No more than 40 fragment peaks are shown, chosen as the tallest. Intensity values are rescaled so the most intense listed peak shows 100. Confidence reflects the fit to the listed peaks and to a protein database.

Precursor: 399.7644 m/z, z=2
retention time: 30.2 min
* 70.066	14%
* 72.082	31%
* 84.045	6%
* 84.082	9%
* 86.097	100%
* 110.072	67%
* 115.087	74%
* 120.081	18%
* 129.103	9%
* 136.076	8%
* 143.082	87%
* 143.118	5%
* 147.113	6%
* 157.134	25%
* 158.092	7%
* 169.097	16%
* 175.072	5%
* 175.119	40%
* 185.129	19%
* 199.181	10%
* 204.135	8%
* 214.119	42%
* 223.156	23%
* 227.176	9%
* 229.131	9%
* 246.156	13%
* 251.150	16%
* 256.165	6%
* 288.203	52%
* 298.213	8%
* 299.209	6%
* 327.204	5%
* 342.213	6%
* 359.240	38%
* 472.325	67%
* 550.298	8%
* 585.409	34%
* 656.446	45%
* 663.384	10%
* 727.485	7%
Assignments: y1 +R 175.119, y2 +A 246.156, y3 +L 359.240, y4 +L 472.325, y5 +L 585.409, y6 +A 656.446, y7 +A 727.485, b2 +AA 143.082, b3 +A 214.119, b4 +L 327.204, y1-17 158.092, y2-17 229.131, y3-17 342.213, a2 115.087, a4 299.209, int AL-28 157.134, int AL 185.129, int LL-28 199.181, int LL 227.176, int AAL 256.165, int ALL 298.213, immonium L/I 86.097
Ranked matches:
1. AAALLLAR 98%
Mods: none; Theoretical neutral mass: 797.5123 Da; Bonds covered: 7 of 7; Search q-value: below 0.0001; Measured neutral mass: 797.514 Da; Order taken from the database: none

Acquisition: Proteolysis was carried out with trypsin. Fragmentation used: HCD.